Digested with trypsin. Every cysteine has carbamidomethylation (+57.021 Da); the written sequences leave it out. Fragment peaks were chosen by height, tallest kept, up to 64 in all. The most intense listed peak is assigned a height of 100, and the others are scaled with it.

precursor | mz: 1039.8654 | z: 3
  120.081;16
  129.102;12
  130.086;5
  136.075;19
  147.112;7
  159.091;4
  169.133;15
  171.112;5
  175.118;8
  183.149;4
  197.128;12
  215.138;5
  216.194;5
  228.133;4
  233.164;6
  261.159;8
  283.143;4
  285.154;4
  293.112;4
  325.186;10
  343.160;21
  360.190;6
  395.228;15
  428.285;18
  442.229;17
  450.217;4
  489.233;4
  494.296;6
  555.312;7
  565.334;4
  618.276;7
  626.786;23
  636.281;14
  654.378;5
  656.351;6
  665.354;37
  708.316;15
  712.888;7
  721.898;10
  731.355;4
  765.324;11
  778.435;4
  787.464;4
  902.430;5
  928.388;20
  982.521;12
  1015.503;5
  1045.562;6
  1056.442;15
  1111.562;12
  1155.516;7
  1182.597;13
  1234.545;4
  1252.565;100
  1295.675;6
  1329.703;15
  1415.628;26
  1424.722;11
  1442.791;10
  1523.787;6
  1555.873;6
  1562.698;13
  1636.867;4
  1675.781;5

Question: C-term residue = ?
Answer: Lysine, written K.

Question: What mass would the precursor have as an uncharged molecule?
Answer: The m/z less the proton mass (1.00728), all multiplied by 3, is 3116.574 Da.

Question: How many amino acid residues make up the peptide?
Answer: The peptide has 27 residues.

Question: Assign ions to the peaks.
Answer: 120.081 imm. F | 129.102 y1-H2O | 130.086 y1-NH3 | 136.075 imm. Y | 147.112 y1 | 169.133 int. PV-CO | 171.112 int. GL | 197.128 int. PV | 228.133 int. LN | 233.164 int. LF-CO | 261.159 int. LF | 285.154 int. LNG | 293.112 int. YE | 325.186 int. PVQ | 360.190 int. PVY | 428.285 b4 | 450.217 y4 | 489.233 int. PVYE | 618.276 y6-H2O | 626.786 y11++ | 636.281 y6 | 656.351 b12-H2O++ | 665.354 b12++ | 708.316 y12++ | 712.888 b13-H2O++ | 721.898 b13++ | 731.355 int. PVYEEL | 765.324 y7 | 778.435 b14++ | 787.464 b7 | 928.388 y8 | 1045.562 b9 | 1056.442 y9 | 1155.516 y10 | 1234.545 y11-H2O | 1252.565 y11 | 1329.703 b12 | 1415.628 y12 | 1442.791 b13 | 1555.873 b14 | 1562.698 y13 | 1675.781 y14

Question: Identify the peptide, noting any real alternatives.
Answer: KSVLPVYEELNGLLFYPVQYEGEESSK (confidence 99%)

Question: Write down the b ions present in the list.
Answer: b4, b7, b9, b12, b13 and b14.

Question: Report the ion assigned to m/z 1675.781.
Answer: m/z 1675.781, ion y14, the last 14 residues (LFYPVQYEGEESSK), charge 1+.

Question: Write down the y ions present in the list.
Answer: y1, y4, y6, y7, y8, y9, y10, y11, y12, y13 and y14.

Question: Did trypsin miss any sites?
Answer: 1 (after K1).